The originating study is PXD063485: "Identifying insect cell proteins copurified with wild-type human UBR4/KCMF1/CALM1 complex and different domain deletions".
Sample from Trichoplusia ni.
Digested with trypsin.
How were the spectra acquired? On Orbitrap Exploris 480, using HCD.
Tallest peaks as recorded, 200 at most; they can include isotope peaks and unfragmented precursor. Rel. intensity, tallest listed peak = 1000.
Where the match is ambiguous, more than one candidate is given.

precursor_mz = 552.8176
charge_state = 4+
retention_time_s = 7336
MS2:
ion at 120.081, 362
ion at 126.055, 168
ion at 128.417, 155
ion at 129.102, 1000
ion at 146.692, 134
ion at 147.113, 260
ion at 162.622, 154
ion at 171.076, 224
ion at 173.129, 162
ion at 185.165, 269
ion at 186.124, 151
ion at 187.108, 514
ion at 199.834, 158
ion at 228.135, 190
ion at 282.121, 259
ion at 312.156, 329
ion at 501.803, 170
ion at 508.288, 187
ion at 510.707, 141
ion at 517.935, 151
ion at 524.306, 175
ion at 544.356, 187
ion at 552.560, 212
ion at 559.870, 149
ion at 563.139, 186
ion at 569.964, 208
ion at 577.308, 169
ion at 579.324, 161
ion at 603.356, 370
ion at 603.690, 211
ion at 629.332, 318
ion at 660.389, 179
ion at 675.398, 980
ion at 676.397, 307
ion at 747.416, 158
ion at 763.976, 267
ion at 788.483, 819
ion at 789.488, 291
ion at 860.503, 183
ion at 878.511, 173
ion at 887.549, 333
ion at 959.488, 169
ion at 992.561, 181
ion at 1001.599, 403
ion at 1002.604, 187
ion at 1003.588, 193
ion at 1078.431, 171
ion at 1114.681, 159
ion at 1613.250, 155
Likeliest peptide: ESLASGHLLSVINVLMQLRK
Conf.: 0.90
PTMs: none; Elemental formula: C97H170N28O28S; Precursor error: -2.1 ppm; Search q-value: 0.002; Organism: Trichoplusia ni
Ion assignments:
129.102 → y1-H2O+
675.398 → y5+
788.483 → y6+
1001.599 → y8+
603.356 → y16+++
887.549 → y7+
312.156 → b3-H2O+
676.397 → y5+ iso1
789.488 → y6+ iso1
763.976 → y13++
147.113 → y1+
282.121 → int SGH
603.690 → y16+++ iso1
544.356 → y4+
1002.604 → y8+ iso1
1114.681 → y9+